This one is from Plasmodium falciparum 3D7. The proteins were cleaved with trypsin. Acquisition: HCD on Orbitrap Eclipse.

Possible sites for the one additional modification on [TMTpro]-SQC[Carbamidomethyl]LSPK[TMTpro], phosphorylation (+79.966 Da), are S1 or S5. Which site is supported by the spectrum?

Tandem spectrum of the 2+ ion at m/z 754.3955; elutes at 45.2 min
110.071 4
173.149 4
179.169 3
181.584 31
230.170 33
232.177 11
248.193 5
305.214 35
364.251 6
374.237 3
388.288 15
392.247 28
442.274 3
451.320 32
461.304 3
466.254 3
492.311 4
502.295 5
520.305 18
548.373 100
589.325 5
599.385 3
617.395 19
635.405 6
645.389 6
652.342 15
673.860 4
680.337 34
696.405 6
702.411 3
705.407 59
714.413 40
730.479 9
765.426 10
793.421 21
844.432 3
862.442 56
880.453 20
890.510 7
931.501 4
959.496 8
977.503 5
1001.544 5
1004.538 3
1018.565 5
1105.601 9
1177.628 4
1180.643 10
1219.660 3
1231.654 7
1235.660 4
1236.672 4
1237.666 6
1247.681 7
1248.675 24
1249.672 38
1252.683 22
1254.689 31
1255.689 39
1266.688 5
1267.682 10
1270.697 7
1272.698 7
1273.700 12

Judged by b1 at 392.247, b3 at 680.337 and b4 at 793.421, the fit is to S5 and not to S1. Answer: S5 ([TMTpro]-SQC[Carbamidomethyl]LS[Phospho]PK[TMTpro]).

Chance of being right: 99%
Fragment assignments:
mz,ion
451.320,y1
548.373,y2
392.247,b1
520.305,b2
680.337,b3
793.421,b4
617.395,y3-98
730.479,y4-98
890.510,y5-98
1018.565,y6-98
502.295,b2-18
862.442,b5-98
959.496,b6-98
364.251,a1
492.311,a2
652.342,a3
765.426,a4
705.407,prec-98^2
305.214,intact tag